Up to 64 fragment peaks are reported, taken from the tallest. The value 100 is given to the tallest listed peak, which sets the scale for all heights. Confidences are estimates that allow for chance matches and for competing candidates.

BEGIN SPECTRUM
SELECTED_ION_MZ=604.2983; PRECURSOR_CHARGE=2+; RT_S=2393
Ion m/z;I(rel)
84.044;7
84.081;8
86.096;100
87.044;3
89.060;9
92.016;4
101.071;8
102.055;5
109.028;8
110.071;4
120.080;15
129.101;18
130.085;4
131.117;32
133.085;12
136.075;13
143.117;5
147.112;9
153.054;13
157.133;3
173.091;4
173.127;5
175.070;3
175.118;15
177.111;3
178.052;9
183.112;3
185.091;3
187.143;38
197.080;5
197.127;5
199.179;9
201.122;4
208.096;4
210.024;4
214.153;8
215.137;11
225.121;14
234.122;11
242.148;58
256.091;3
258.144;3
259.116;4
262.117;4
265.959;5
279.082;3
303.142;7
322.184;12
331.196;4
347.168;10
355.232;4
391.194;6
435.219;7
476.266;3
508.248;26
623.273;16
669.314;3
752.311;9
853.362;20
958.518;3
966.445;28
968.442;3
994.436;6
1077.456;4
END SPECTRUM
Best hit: LQITEN[Deamidated]GEFR 99%
Formula: C52H82N14O19 | Mass error: -5.0 ppm | Bond coverage: 7 of 9 | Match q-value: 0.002 | Neutral mass: 1206.582 Da
Annotation: 175.118 y1, 322.184 y2, 508.248 y4, 623.273 y5, 752.311 y6, 853.362 y7, 966.445 y8, 242.148 b2, 355.232 b3, 225.121 b2-NH3, 214.153 a2, 187.143 int(IT-CO), 197.127 int(IT-H2O), 215.137 int(IT), 84.044 immonium E-H2O, 86.096 immonium L/I, 101.071 immonium Q, 102.055 immonium E, 120.080 immonium F

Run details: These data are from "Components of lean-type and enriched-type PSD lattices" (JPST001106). The study purifies postsynaptic density lattices from rat forebrain synaptic plasma membranes using different octylglucoside detergent concentrations, giving enriched-type and lean-type preparations. Shotgun proteomics of detergent-soluble and insoluble fractions identifies a minimum essential cytoskeleton, tubulin-based, and associated non-essential proteins. Experimental condition: organism: Rattus norvegicus. For digestion, trypsin was used. Instrument used: Q Exactive. Fragmentation used: HCD.